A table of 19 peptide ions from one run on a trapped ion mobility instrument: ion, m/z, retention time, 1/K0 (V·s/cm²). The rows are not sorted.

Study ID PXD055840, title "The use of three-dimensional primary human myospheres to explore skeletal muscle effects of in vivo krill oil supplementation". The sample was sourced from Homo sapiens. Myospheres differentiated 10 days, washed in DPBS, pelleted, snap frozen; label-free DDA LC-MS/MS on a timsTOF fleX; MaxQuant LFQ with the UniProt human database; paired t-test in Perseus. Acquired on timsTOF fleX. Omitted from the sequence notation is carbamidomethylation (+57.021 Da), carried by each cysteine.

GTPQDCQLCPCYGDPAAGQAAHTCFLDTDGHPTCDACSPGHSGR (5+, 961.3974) RT 23.2 min; 1/K0 = 1.087
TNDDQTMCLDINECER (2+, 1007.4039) RT 23.5 min; 1/K0 = 1.114
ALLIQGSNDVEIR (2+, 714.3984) RT 27.5 min; 1/K0 = 0.980
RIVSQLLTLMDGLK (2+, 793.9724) RT 37.9 min; 1/K0 = 1.086
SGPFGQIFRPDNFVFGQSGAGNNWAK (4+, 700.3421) RT 37.3 min; 1/K0 = 0.918
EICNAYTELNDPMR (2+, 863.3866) RT 26.5 min; 1/K0 = 1.045
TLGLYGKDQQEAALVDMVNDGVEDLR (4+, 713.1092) RT 38.5 min; 1/K0 = 0.983
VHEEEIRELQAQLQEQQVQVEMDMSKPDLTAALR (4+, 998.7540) RT 36.4 min; 1/K0 = 1.116
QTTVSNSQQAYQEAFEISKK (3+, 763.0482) RT 23.7 min; 1/K0 = 0.947
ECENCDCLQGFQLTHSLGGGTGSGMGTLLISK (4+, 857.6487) RT 34.9 min; 1/K0 = 1.070
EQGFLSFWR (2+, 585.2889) RT 37.3 min; 1/K0 = 0.860
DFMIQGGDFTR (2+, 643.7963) RT 30.1 min; 1/K0 = 0.893
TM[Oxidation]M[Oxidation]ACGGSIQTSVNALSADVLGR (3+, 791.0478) RT 35.2 min; 1/K0 = 1.019
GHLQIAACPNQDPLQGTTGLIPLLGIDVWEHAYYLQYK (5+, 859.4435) RT 42.0 min; 1/K0 = 1.043
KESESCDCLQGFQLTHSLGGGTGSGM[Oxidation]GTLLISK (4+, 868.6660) RT 30.5 min; 1/K0 = 1.055
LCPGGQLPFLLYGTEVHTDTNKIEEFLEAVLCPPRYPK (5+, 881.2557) RT 42.1 min; 1/K0 = 1.062
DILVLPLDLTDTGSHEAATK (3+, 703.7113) RT 37.1 min; 1/K0 = 0.954
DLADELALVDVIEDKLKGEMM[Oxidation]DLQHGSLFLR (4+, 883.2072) RT 42.1 min; 1/K0 = 1.071
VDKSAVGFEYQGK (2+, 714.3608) RT 20.6 min; 1/K0 = 0.938